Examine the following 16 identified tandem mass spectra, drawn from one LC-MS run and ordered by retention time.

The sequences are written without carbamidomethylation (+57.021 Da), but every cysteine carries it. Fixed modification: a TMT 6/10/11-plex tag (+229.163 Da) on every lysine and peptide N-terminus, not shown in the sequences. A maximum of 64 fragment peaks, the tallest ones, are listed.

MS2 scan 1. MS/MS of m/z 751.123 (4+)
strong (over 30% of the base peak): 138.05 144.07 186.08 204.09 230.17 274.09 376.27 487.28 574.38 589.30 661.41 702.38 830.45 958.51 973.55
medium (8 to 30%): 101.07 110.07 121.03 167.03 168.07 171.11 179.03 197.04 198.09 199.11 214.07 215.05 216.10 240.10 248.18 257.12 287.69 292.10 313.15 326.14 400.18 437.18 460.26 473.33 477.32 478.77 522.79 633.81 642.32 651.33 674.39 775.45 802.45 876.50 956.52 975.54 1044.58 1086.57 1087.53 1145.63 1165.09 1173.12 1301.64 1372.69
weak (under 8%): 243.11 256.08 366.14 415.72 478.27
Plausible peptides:
  TEELQQQNTAPTNSPTK with O-linked sugar of composition HexNAc1Hex1NeuAc1 (+656.228 Da) (unlocalised), 90%
Matched peaks: 574.38 [y(3)]; 973.55 [y(7)]; 204.09 [HexNAc]; 274.09 [NeuAc-H2O]; 186.08 [HexNAc-H2O]; 830.45 [b(5)]; 138.05 [HexNAc fragment]; 144.07 [HexNAc fragment]; 589.30 [b(3)]; 702.38 [b(4)]; 230.17 [tag ion]; 958.51 [b(6)]; 376.27 [y(1)]; 661.41 [y(4)]; 487.28 [y(7)++]; 101.07 [imm(Q)]; 168.07 [HexNAc-2H2O]; 1086.57 [b(7)]; 775.45 [y(5)]; 292.10 [NeuAc]; 1372.69 [b(10)]; 287.69 [y(3)++]; 400.18 [int(PTNS)]; 460.26 [b(2)]; 477.32 [y(2)]; 1173.12 [Y0++]; 257.12 [int(QQ)]; 876.50 [y(6)]; 171.11 [int(PT-CO)]; 1301.64 [b(9)]; 198.09 [int(NT-H2O)]; 216.10 [int(NT)]; 199.11 [int(PT)]; 313.15 [int(PTN)]; 478.77 [y(7)-NH3++]; 674.39 [a(4)]; 956.52 [y(7)-NH3]; 522.79 [y(8)++]; 802.45 [a(5)]; 1044.58 [y(8)]; 1145.63 [y(9)]; 366.14 [HexHexNAc]; 478.27 [y(7)-H2O++]; 243.11 [int(QN)]

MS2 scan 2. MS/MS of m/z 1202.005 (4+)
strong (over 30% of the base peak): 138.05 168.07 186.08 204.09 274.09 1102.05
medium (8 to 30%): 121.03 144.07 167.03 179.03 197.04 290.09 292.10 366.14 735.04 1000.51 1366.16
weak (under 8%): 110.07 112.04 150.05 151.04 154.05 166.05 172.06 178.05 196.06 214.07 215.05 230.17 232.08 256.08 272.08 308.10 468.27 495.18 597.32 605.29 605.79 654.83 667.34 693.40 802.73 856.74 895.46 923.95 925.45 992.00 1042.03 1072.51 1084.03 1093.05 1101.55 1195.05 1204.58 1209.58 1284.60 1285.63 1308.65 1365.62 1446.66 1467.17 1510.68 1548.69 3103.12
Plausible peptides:
  HTEQAEFHVSDNK carrying about 2805 Da of N-glycan of unsettled composition, 90%
Matched peaks: 204.09 [HexNAc]; 138.05 [HexNAc fragment]; 1102.05 [Y1++]; 168.07 [HexNAc-2H2O]; 186.08 [HexNAc-H2O]; 366.14 [HexHexNAc]; 290.09 [NeuGc-H2O]; 144.07 [HexNAc fragment]; 1000.51 [Y0++]; 735.04 [Y1+++]; 230.17 [tag ion]; 1072.51 [b(7)]; 802.73 [Y2+++]; 925.45 [b(6)]; 110.07 [imm(H)]; 654.83 [b(9)++]; 667.34 [Y0+++]; 1308.65 [b(9)]; 856.74 [Y3+++]; 597.32 [b(3)]; 308.10 [NeuGc]; 605.79 [b(8)++ iso1]; 1446.66 [Y5++]; 468.27 [b(2)]; 605.29 [b(8)++]; 1209.58 [b(8)]

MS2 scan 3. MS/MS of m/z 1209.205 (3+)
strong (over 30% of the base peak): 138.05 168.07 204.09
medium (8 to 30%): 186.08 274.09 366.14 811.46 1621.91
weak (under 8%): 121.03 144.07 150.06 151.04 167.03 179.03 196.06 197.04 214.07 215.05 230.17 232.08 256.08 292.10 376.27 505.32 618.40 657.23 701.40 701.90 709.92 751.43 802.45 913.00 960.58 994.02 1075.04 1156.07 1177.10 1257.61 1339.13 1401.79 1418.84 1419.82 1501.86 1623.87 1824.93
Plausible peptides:
  N[+2204.7724]DTQILEK at M+2, 90%
Matched peaks: 138.05 [HexNAc fragment]; 204.09 [HexNAc]; 168.07 [HexNAc-2H2O]; 366.14 [HexHexNAc]; 274.09 [NeuAc-H2O]; 186.08 [HexNAc-H2O]; 1621.91 [Y1]; 811.46 [Y1++]; 292.10 [NeuAc]; 913.00 [Y2++]; 144.07 [HexNAc fragment]; 1075.04 [Y4++]; 994.02 [Y3++]; 376.27 [y(1)]; 230.17 [tag ion]; 1418.84 [Y0]; 960.58 [y(6)]; 1156.07 [Y5++]; 618.40 [y(3)]; 709.92 [Y0++]; 505.32 [y(2)]; 657.23 [HexHexNAcNeuAc]

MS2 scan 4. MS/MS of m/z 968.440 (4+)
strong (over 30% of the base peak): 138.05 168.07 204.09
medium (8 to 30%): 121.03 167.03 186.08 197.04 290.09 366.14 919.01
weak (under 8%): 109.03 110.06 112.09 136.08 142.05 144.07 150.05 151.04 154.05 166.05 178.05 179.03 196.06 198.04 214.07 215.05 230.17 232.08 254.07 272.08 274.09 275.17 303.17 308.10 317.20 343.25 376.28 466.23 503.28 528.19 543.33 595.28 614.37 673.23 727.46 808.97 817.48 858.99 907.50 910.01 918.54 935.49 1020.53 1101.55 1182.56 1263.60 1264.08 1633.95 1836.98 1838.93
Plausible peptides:
  LAEALTTSQN[+2236.7623]K, 90%
Matched peaks: 138.05 [HexNAc fragment]; 204.09 [HexNAc]; 168.07 [HexNAc-2H2O]; 366.14 [HexHexNAc]; 290.09 [NeuGc-H2O]; 186.08 [HexNAc-H2O]; 919.01 [Y1++]; 144.07 [HexNAc fragment]; 230.17 [tag ion]; 308.10 [NeuGc]; 817.48 [Y0++]; 907.50 [y(6)]; 376.28 [y(1)]; 1633.95 [Y0]; 528.19 [Hex2HexNAc]; 614.37 [b(4)]; 543.33 [b(3)]; 727.46 [b(5)]; 343.25 [b(1)]

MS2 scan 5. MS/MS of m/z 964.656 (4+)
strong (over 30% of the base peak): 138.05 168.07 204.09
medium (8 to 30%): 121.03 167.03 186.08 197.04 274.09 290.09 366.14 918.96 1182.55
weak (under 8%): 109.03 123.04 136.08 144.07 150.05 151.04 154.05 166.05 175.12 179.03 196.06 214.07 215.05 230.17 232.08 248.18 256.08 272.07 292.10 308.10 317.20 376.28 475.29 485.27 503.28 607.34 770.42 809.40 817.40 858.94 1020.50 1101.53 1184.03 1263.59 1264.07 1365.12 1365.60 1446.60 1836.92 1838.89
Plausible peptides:
  SWPAVGN[+2220.7674]CSSAIR at M+1, 90%
Matched peaks: 138.05 [HexNAc fragment]; 204.09 [HexNAc]; 168.07 [HexNAc-2H2O]; 366.14 [HexHexNAc]; 186.08 [HexNAc-H2O]; 274.09 [NeuAc-H2O]; 918.96 [Y1++]; 290.09 [NeuGc-H2O]; 1182.55 [Y4++]; 144.07 [HexNAc fragment]; 230.17 [tag ion]; 1020.50 [Y2++]; 1836.92 [Y1]; 1101.53 [b(8)]; 317.20 [b(1)]; 292.10 [NeuAc]; 503.28 [b(2)]; 1263.59 [Y5++]; 308.10 [NeuGc]; 175.12 [y(1)]; 475.29 [a(2)]; 817.40 [Y0++]; 485.27 [b(2)-H2O]

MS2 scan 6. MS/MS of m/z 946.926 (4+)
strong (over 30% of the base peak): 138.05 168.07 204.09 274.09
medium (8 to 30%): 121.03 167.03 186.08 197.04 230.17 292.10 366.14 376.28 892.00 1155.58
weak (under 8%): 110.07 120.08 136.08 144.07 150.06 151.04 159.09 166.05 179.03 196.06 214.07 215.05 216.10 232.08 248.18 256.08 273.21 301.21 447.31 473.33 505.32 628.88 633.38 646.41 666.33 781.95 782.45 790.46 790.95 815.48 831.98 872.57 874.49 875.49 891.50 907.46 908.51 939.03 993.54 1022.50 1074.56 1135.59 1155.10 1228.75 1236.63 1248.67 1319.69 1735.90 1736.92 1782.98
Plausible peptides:
  FN[+2204.7724]LTEIQEK, 90%
Matched peaks: 138.05 [HexNAc fragment]; 204.09 [HexNAc]; 168.07 [HexNAc-2H2O]; 274.09 [NeuAc-H2O]; 366.14 [HexHexNAc]; 892.00 [Y1++]; 230.17 [tag ion]; 186.08 [HexNAc-H2O]; 376.28 [y(1)]; 1155.58 [Y4++]; 292.10 [NeuAc]; 1074.56 [Y3++]; 993.54 [Y2++]; 144.07 [HexNAc fragment]; 1782.98 [Y1]; 1236.63 [Y5++]; 120.08 [imm(F)]; 790.46 [Y0++]; 633.38 [y(3)]; 875.49 [y(5)]; 505.32 [y(2)]

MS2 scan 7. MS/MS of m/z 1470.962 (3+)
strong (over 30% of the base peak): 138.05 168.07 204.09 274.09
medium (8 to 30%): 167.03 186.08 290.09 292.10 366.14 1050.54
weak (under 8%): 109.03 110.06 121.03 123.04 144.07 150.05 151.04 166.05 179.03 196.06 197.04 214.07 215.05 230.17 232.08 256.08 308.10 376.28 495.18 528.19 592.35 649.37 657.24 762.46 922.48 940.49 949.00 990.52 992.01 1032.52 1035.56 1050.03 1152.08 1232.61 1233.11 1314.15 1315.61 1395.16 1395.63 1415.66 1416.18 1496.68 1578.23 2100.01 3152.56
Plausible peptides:
  N[+2511.8628]SSLCALCIGSEK at M+2, 90%
Matched peaks: 138.05 [HexNAc fragment]; 204.09 [HexNAc]; 168.07 [HexNAc-2H2O]; 274.09 [NeuAc-H2O]; 366.14 [HexHexNAc]; 186.08 [HexNAc-H2O]; 1050.54 [Y1++]; 290.09 [NeuGc-H2O]; 292.10 [NeuAc]; 1152.08 [Y2++]; 144.07 [HexNAc fragment]; 1233.11 [Y3++]; 649.37 [y(4)]; 230.17 [tag ion]; 376.28 [y(1)]; 308.10 [NeuGc]; 922.48 [y(6)]; 949.00 [Y0++]; 762.46 [y(5)]; 1395.16 [Y5++]; 657.24 [HexHexNAcNeuAc]; 1035.56 [y(7)]; 528.19 [Hex2HexNAc]; 592.35 [y(3)]

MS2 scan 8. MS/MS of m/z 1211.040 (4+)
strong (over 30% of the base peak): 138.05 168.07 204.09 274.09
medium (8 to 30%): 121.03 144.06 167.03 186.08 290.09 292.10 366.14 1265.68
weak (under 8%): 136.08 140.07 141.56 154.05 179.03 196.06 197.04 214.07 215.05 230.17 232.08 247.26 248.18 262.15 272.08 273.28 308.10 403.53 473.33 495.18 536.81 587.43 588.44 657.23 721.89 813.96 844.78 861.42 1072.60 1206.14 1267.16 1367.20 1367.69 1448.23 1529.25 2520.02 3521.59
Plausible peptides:
  KLCPDCPLLAPLN[+2511.8628]DSR at M+2, 90%
Matched peaks: 138.05 [HexNAc fragment]; 204.09 [HexNAc]; 168.07 [HexNAc-2H2O]; 274.09 [NeuAc-H2O]; 186.08 [HexNAc-H2O]; 366.14 [HexHexNAc]; 290.09 [NeuGc-H2O]; 144.06 [HexNAc fragment]; 292.10 [NeuAc]; 1529.25 [Y4++]; 262.15 [y(2)]; 230.17 [tag ion]; 1367.69 [Y2++ iso1]; 536.81 [b(5)++]; 1367.20 [Y2++]; 721.89 [b(8)++]; 308.10 [NeuGc]; 1448.23 [Y3++]; 813.96 [b(10)++]; 587.43 [b(1)]; 657.23 [HexHexNAcNeuAc]

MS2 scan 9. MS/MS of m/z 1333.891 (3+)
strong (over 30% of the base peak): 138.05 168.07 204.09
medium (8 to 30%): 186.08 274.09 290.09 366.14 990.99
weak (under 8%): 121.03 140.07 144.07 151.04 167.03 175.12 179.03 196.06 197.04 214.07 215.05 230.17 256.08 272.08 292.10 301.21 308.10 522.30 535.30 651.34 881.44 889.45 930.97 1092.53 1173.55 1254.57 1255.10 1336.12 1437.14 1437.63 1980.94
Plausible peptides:
  AAYYN[+2220.7674]LSDEISFR at M+1, 90%
Matched peaks: 138.05 [HexNAc fragment]; 204.09 [HexNAc]; 168.07 [HexNAc-2H2O]; 366.14 [HexHexNAc]; 186.08 [HexNAc-H2O]; 274.09 [NeuAc-H2O]; 990.99 [Y1++]; 290.09 [NeuGc-H2O]; 144.07 [HexNAc fragment]; 651.34 [y(5)]; 230.17 [tag ion]; 1092.53 [Y2++]; 292.10 [NeuAc]; 1254.57 [Y4++]; 1173.55 [Y3++]; 1980.94 [Y1]; 308.10 [NeuGc]; 889.45 [Y0++]; 175.12 [y(1)]; 535.30 [b(3)]; 301.21 [b(1)]; 522.30 [y(4)]

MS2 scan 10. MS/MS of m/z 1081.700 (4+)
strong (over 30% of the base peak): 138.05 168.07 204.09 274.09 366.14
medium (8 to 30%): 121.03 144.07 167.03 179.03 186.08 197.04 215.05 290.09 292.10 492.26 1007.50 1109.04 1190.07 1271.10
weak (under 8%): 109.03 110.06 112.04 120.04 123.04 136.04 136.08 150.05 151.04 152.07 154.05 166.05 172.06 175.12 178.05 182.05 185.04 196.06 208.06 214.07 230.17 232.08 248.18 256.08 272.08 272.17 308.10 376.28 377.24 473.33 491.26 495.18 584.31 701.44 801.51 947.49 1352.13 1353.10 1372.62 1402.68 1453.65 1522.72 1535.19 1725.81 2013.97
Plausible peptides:
  FDPVTGEVN[+2511.8628]STYPR at M+1, 90%
Matched peaks: 138.05 [HexNAc fragment]; 204.09 [HexNAc]; 274.09 [NeuAc-H2O]; 168.07 [HexNAc-2H2O]; 366.14 [HexHexNAc]; 186.08 [HexNAc-H2O]; 492.26 [b(2)]; 1007.50 [Y1++]; 290.09 [NeuGc-H2O]; 292.10 [NeuAc]; 1271.10 [Y4++]; 144.07 [HexNAc fragment]; 1190.07 [Y3++]; 1109.04 [Y2++]; 230.17 [tag ion]; 1352.13 [Y5++]; 1522.72 [b(12)-NH3]; 308.10 [NeuGc]; 377.24 [b(1)]; 136.08 [imm(Y)]; 2013.97 [Y1]; 272.17 [y(2)]; 175.12 [y(1)]

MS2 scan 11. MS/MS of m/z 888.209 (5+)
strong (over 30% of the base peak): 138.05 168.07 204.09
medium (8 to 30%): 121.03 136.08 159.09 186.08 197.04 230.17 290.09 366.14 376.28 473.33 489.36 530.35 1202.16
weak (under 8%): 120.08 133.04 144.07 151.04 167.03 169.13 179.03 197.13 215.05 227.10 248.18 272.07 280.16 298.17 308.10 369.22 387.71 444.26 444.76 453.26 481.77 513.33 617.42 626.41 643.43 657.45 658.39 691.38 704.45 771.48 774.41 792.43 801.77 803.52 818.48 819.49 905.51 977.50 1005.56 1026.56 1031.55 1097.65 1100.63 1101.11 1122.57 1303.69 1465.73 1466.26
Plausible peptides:
  GLGFN[+2236.7623]LTELAEAEIHK, 90%
Matched peaks: 138.05 [HexNAc fragment]; 204.09 [HexNAc]; 168.07 [HexNAc-2H2O]; 290.09 [NeuGc-H2O]; 376.28 [y(1)]; 366.14 [HexHexNAc]; 1202.16 [Y1++]; 186.08 [HexNAc-H2O]; 230.17 [tag ion]; 144.07 [HexNAc fragment]; 513.33 [y(2)]; 120.08 [imm(F)]; 801.77 [Y1+++]; 308.10 [NeuGc]; 1100.63 [Y0++]; 977.50 [Y4+++]; 1303.69 [Y2++]; 369.22 [y(4)-H2O++]; 1465.73 [Y4++]; 626.41 [y(3)]; 1026.56 [y(7)]

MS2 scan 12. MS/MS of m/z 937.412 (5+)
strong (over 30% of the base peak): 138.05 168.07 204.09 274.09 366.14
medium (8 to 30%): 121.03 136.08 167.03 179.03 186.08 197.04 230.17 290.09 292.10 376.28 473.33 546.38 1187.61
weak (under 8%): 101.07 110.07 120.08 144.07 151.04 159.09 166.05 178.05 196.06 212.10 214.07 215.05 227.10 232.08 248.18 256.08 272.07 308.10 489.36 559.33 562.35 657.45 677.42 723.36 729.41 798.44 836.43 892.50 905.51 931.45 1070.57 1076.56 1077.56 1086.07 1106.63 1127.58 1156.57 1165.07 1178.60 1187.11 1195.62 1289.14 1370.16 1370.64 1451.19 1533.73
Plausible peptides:
  SNYELN[+2511.8628]DTLSQMGIK, 90%
Matched peaks: 204.09 [HexNAc]; 138.05 [HexNAc fragment]; 274.09 [NeuAc-H2O]; 168.07 [HexNAc-2H2O]; 366.14 [HexHexNAc]; 1187.61 [Y1++]; 186.08 [HexNAc-H2O]; 290.09 [NeuGc-H2O]; 376.28 [y(1)]; 292.10 [NeuAc]; 136.08 [imm(Y)]; 230.17 [tag ion]; 546.38 [y(3)]; 144.07 [HexNAc fragment]; 1086.07 [Y0++]; 1370.16 [Y3++]; 1289.14 [Y2++]; 489.36 [y(2)]; 308.10 [NeuGc]; 892.50 [y(6)]; 677.42 [y(4)]; 1451.19 [Y4++]; 101.07 [imm(Q)]; 1106.63 [y(8)]; 723.36 [b(4)]; 836.43 [b(5)]

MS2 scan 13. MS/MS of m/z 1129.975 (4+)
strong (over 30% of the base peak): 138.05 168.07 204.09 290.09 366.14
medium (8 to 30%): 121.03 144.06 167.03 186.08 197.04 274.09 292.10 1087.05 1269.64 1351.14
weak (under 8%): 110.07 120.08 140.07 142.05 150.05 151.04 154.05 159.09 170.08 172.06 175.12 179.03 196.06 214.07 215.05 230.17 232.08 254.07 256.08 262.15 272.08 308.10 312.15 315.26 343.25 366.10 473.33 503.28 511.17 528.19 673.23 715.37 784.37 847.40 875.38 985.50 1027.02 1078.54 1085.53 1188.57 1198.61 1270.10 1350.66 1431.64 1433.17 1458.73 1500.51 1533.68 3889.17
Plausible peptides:
  LCPDCPLLAPLN[+2544.8730]DSR at M+2, 90%
Matched peaks: 204.09 [HexNAc]; 138.05 [HexNAc fragment]; 168.07 [HexNAc-2H2O]; 290.09 [NeuGc-H2O]; 366.14 [HexHexNAc]; 274.09 [NeuAc-H2O]; 186.08 [HexNAc-H2O]; 1087.05 [Y1++]; 144.06 [HexNAc fragment]; 292.10 [NeuAc]; 1269.64 [b(9)]; 715.37 [b(4)]; 230.17 [tag ion]; 503.28 [b(2)]; 262.15 [y(2)]; 1188.57 [Y2++]; 308.10 [NeuGc]; 343.25 [b(1)]; 1431.64 [Y5++]; 1198.61 [b(8)]; 315.26 [a(1)]; 1085.53 [b(7)]; 175.12 [y(1)]; 875.38 [b(5)]; 985.50 [Y0++]; 847.40 [a(5)]; 528.19 [Hex2HexNAc]

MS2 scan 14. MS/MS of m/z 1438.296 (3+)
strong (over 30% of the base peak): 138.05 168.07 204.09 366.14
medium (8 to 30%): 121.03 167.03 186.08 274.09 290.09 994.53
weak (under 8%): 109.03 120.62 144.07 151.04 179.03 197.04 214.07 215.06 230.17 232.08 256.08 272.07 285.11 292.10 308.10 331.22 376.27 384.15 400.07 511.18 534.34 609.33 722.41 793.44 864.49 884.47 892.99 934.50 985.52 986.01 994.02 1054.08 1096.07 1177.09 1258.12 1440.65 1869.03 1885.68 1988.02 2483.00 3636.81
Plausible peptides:
  TFMLAASWNGTK, glycosylated (about 2528 Da of glycan, composition uncertain), 90%
Matched peaks: 138.05 [HexNAc fragment]; 204.09 [HexNAc]; 168.07 [HexNAc-2H2O]; 366.14 [HexHexNAc]; 186.08 [HexNAc-H2O]; 290.09 [NeuGc-H2O]; 994.53 [Y1++]; 274.09 [NeuAc-H2O]; 144.07 [HexNAc fragment]; 1096.07 [Y2++]; 292.10 [NeuAc]; 793.44 [b(5)]; 230.17 [tag ion]; 892.99 [Y0++]; 376.27 [y(1)]; 308.10 [NeuGc]; 864.49 [b(6)]; 609.33 [b(3)]; 1177.09 [Y3++]; 534.34 [y(3)]; 722.41 [b(4)]; 1258.12 [Y4++]; 331.22 [b(1)]

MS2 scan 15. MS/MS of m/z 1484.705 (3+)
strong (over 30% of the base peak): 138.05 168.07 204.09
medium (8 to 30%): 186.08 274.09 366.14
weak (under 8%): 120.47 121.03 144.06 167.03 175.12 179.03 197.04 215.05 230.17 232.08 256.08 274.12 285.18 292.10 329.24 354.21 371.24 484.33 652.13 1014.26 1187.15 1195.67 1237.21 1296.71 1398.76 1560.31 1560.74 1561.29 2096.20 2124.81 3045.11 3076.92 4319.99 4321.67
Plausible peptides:
  VTNETLTLTFTVLQDIPVR plus an N-glycan near 2061 Da; its composition is open, taking the precursor as the M+2 isotope peak, 90%
Matched peaks: 138.05 [HexNAc fragment]; 204.09 [HexNAc]; 168.07 [HexNAc-2H2O]; 366.14 [HexHexNAc]; 186.08 [HexNAc-H2O]; 484.33 [y(4)]; 144.06 [HexNAc fragment]; 1296.71 [Y1++]; 230.17 [tag ion]; 371.24 [y(3)]; 175.12 [y(1)]; 354.21 [y(3)-NH3]; 1560.31 [Y4++]; 329.24 [b(1)]

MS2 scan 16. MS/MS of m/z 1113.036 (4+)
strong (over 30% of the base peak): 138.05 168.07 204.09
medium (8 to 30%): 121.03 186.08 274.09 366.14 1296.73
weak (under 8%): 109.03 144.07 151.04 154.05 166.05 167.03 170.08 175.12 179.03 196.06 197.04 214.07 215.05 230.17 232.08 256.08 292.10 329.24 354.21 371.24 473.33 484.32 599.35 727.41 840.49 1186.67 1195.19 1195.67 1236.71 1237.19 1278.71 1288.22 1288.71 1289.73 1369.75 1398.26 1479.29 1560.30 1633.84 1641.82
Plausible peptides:
  VTNETLTLTFTVLQDIPVR with an N-glycan of about 2060 Da, composition not settled, 90%
Matched peaks: 138.05 [HexNAc fragment]; 204.09 [HexNAc]; 168.07 [HexNAc-2H2O]; 274.09 [NeuAc-H2O]; 366.14 [HexHexNAc]; 186.08 [HexNAc-H2O]; 1296.73 [Y1++]; 484.32 [y(4)]; 144.07 [HexNAc fragment]; 292.10 [NeuAc]; 371.24 [y(3)]; 230.17 [tag ion]; 175.12 [y(1)]; 1288.71 [y(11)]; 329.24 [b(1)]; 1479.29 [Y3++]; 1195.19 [Y0++]; 1369.75 [Y1+Fuc++]; 840.49 [y(7)]; 1398.26 [Y2++]; 1560.30 [Y4++]; 354.21 [y(3)-NH3]; 599.35 [y(5)]; 727.41 [y(6)]

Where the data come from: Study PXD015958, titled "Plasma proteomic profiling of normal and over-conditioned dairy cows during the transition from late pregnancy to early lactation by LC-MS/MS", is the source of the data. Sampled organism(s): Bos taurus. Plasma proteins reduced (DTT), alkylated (IAA), acetone-precipitated, trypsin-digested, TMT 10plex labelled with a pooled internal standard (126); nano-LC C18 120 min gradient, Q Exactive Plus, positive mode, DDA Top8, HCD. Sample conditions: strain: Holstein; material: blood plasma. Protease: trypsin. MS used: Q Exactive Plus.